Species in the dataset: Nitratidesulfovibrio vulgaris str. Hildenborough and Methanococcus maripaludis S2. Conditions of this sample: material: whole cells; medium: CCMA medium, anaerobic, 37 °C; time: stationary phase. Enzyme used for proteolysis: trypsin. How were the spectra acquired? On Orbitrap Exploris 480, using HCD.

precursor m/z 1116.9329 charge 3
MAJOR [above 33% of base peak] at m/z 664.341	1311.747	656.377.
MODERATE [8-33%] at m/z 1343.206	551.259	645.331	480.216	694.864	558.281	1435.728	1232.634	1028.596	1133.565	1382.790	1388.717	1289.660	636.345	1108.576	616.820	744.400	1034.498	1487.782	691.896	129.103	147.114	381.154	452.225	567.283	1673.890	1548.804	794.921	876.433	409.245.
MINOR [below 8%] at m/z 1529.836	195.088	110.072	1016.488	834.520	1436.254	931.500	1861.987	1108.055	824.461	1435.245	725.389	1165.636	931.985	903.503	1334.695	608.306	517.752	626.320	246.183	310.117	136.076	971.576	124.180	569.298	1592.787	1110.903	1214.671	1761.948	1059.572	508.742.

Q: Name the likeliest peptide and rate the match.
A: HGDAVALPDGTVVGVVTSGSFAPSVGHAVALAYVK, secure

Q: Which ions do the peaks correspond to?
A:
147.114 → y1+
246.183 → y2+
409.245 → y3+
834.520 → y8+
971.576 → y9+
1028.596 → y10+
1311.747 → y13+
656.377 → y13++
1382.790 → y14+
691.896 → y14++
1529.836 → y15+
1673.890 → y17+
1861.987 → y19+
931.500 → y19++
195.088 → b2+
310.117 → b3+
381.154 → b4+
480.216 → b5+
551.259 → b6+
664.341 → b7+
876.433 → b9+
1034.498 → b11+
517.752 → b11++
1133.565 → b12+
567.283 → b12++
1232.634 → b13+
616.820 → b13++
1289.660 → b14+
645.331 → b14++
1388.717 → b15+
694.864 → b15++
1487.782 → b16+
744.400 → b16++
794.921 → b17++
1343.206 → b29++
1435.245 → b31++
129.103 → y1-H2O+
1334.695 → y28-NH3++
1016.488 → b11-H2O+
508.742 → b11-H2O++
558.281 → b12-H2O++
452.225 → a5+
636.345 → a7+
569.298 → int. PDGTVV
110.072 → immonium H
136.076 → immonium Y